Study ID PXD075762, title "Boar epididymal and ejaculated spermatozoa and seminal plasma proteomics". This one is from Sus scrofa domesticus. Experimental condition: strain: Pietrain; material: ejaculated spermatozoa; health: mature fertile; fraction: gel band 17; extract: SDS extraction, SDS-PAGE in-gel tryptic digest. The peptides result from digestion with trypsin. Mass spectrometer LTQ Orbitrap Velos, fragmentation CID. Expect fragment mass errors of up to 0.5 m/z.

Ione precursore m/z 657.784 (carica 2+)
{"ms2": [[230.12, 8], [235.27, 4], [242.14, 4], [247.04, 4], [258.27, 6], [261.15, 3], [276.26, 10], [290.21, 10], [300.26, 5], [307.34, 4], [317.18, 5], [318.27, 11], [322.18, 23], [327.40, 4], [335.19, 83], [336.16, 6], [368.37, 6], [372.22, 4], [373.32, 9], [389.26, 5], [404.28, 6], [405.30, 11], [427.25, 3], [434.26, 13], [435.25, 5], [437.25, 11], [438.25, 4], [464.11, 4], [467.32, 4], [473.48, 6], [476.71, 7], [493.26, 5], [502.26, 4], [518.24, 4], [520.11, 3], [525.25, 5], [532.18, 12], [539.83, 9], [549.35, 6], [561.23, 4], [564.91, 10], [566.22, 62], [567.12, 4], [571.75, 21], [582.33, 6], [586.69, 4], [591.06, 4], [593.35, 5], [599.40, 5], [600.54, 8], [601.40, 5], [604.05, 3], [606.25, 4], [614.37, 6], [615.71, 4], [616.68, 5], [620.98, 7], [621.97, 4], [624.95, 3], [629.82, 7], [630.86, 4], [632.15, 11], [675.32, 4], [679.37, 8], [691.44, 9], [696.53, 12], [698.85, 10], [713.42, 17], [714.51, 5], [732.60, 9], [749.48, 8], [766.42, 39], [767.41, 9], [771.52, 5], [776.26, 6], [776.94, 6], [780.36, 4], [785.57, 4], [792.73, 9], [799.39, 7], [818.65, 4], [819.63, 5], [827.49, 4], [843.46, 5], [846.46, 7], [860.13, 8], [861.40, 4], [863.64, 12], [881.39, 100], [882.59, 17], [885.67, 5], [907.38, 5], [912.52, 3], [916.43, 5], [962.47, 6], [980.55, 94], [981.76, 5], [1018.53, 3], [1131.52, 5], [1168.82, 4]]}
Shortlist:
  NGYVDSIEDM[Oxidation]R 0.99
Explained intensity: 52% | Bonds covered: 7 of 10 | From protein: Epididymal protein 3B (E3, Q8MI70) | Location: 129-139 | Taxon: Sus scrofa | Precursor neutral mass: 1313.553 Da | Order not shown by the fragments: N1-Y3, M10-R11
Interpreted peaks: b3-H2O at 317.18; b3-NH3 at 318.27; y2 at 322.18; b3 at 335.19; b4 at 434.26; y3 at 437.25; y3 M+1 at 438.25; b5-NH3 at 532.18; b5 at 549.35; y4 at 566.22; y4 M+1 at 567.12; y5 at 679.37; b7 at 749.48; y6 at 766.42; y6 M+1 at 767.41; b8-NH3 at 861.40; y7 at 881.39; y7 M+1 at 882.59; y8-H2O at 962.47; y8 at 980.55